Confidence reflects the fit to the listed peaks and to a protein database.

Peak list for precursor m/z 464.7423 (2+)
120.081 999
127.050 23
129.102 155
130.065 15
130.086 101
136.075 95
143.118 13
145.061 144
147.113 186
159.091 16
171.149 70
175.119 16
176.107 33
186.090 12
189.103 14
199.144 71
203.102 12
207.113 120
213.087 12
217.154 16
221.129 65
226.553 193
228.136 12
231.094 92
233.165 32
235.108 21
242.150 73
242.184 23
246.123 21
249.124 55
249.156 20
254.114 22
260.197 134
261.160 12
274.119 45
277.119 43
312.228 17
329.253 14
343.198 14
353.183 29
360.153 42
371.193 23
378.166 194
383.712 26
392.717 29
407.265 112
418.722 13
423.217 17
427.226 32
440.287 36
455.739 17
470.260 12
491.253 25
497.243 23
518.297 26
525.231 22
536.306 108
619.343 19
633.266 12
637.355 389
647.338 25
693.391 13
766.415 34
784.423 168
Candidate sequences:
- GSFTEFLK (prob. 99%)
Mods: none | Formula: C44H65N9O13 | Theoretical neutral mass: 927.4702 Da | Precursor mass error: -0.1 ppm | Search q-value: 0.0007 | Order not fixed by the main ion series: G1-S2
Matched peaks: immonium F (120.081), b2-H2O (127.050), y1-H2O (129.102), y1-NH3 (130.086), b2 (145.061), y1 (147.113), internal SF-CO (207.113), internal FT-CO (221.129), internal FL-CO (233.165), internal SF (235.108), y2-H2O (242.184), internal FT (249.124), y2 (260.197), internal FL (261.160), b3-H2O (274.119), internal EF (277.119), internal FTE-H2O (360.153), internal FTE (378.166), y6-H2O^2 (383.712), y6^2 (392.717), y3 (407.265), y7-H2O^2 (427.226), prec-H2O^2 (455.739), internal TEFL (491.253), y4-H2O (518.297), internal FTEF (525.231), y4 (536.306), y5-H2O (619.343), y5 (637.355), y6-H2O (766.415), y6 (784.423)

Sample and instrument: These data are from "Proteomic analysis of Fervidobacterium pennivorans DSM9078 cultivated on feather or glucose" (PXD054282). Sample species: Fervidobacterium pennivorans DSM 9078. Experimental condition: strain: DSM 9078; genome: CP003260. Digest: trypsin. The instrument used was Orbitrap Exploris 480.